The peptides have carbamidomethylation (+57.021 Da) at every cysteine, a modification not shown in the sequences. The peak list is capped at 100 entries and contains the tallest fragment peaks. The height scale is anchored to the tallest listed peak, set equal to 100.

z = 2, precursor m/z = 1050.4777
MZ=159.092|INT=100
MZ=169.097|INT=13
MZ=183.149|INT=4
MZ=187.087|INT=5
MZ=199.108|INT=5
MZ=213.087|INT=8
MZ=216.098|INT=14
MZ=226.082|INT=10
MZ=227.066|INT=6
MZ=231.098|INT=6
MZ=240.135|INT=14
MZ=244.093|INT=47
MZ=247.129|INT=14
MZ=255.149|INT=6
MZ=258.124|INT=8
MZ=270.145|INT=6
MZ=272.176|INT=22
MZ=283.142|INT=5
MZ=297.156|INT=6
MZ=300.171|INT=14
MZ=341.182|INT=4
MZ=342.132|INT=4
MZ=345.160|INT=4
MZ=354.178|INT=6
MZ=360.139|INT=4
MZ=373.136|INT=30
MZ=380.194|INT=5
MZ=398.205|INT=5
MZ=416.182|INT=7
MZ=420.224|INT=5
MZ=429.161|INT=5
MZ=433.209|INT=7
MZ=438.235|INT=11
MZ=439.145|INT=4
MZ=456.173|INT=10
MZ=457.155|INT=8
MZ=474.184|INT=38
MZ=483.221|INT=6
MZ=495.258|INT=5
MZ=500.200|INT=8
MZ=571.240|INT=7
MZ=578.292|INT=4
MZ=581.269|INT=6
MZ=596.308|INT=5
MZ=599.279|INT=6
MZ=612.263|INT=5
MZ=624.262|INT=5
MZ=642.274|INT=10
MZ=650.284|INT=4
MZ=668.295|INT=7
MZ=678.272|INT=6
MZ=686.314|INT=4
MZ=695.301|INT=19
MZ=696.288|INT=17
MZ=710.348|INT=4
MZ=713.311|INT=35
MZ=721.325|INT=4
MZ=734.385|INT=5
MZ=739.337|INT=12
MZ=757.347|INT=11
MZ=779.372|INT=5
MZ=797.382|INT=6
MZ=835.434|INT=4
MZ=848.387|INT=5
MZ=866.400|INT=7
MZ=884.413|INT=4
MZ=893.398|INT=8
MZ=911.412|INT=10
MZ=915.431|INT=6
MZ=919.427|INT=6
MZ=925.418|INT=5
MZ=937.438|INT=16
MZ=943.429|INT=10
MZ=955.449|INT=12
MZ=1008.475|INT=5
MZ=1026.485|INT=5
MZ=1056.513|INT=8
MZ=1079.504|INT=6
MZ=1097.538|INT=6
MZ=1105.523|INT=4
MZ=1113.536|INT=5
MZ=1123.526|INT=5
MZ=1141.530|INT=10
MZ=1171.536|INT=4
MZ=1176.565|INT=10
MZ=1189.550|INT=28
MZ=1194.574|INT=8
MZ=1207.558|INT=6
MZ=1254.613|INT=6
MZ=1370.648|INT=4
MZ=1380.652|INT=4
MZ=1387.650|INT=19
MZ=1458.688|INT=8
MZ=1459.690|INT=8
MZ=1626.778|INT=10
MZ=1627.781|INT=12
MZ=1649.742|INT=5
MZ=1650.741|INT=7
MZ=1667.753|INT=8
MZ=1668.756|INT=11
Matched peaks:
247.13  y2
433.21  y3
893.40  y9
1189.55  y13
1387.65  y15
1458.69  y16
1626.78  y18
244.09  b2
373.14  b3
474.18  b4
571.24  b5
642.27  b6
713.31  b7
911.41  b9
1079.50  b11
1207.56  b13
1667.75  b19
1171.54  y13-H2O
226.08  b2-H2O
227.07  b2-NH3
456.17  b4-H2O
457.16  b4-NH3
624.26  b6-H2O
695.30  b7-H2O
696.29  b7-NH3
1649.74  b19-H2O
216.10  a2
169.10  int PA
199.11  int TP
213.09  int ET-H2O
231.10  int ET
240.14  int PAA
258.12  int AW
270.15  int TPA
272.18  int WL-CO
297.16  int PAGA
300.17  int WL
341.18  int TPAA
342.13  int EET-H2O
360.14  int EET
398.21  int PAGAT
438.24  int PAAPT
495.26  int PTPAGA
159.09  immonium W
1459.69  y16 isotope
1627.78  y18 isotope
1650.74  b19-H2O isotope
1668.76  b19 isotope
Call: NEETPAAPTPAGATGGSSAWLD - almost certain
Mods: none | Molecular formula: C89H134N24O35 | Error: -1.7 ppm | Matched intensity: 67% | Cleavages seen: 11 of 21 | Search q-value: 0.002 | Source protein: Mitochondrial antiviral-signaling protein (MAVS, Q7Z434) | Location: 385-406 | Species: Homo sapiens | Measured neutral mass: 2098.941 Da | Cleavage: one end was not made by the enzyme

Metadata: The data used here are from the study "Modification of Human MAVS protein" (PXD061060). The sample material stems from Homo sapiens. Sample details: strain: HEK293; material: immunoprecipitated MAVS protein gel band; genotype: MAVS overexpression (plasmid transfection); time: 24 h after transfection; extract: MAVS immunoprecipitation, in-gel trypsin digest. The digestion used trypsin. Acquisition details: instrument Orbitrap Exploris 480, fragmentation HCD.